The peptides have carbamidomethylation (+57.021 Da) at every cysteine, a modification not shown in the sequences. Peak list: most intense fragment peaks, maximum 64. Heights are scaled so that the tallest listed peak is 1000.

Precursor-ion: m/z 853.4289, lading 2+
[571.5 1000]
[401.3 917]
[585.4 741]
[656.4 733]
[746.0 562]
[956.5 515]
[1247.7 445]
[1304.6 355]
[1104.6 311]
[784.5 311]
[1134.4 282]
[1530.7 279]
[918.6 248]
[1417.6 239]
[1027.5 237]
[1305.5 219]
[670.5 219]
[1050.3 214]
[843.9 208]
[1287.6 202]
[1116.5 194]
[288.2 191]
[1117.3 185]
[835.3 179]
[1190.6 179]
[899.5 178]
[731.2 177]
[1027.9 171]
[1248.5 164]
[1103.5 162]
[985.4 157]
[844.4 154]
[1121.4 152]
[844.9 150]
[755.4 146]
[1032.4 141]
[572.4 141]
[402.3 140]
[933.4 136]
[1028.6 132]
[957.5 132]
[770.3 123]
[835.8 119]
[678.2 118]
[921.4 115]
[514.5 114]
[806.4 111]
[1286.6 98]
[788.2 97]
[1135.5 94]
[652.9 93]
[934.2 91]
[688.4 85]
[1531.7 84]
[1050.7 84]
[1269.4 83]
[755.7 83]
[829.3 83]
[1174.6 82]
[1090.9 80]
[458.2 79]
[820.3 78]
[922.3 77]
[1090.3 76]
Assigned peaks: 585.4 y5, 656.4 y6, 1104.6 y10, 918.6 y8, 288.2 a2, 1190.6 a11, 1103.5 b10-H2O, 844.4 prec-H2O(2+), 1121.4 b10, 755.4 y7, 1032.4 b9-H2O, 933.4 b8-H2O, 770.3 b7-H2O, 788.2 b7
Sequences that fit:
* EWANTGEYVAPTIVR	0.90
Precursor error: -2.3 ppm; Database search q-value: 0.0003; Residues the ladder does not order: E1-T5, G6-E7, P11-R15

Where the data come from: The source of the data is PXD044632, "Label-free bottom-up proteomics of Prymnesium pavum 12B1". Sample species: Prymnesium parvum. Sample details: strain: 12B1; material: lyophilized cell pellet; extract: tryptic peptides (urea/SDS lysate). Digestion enzyme: trypsin. Instrument and fragmentation method: Orbitrap Fusion, CID. Fragment m/z values are accurate only to about 0.5.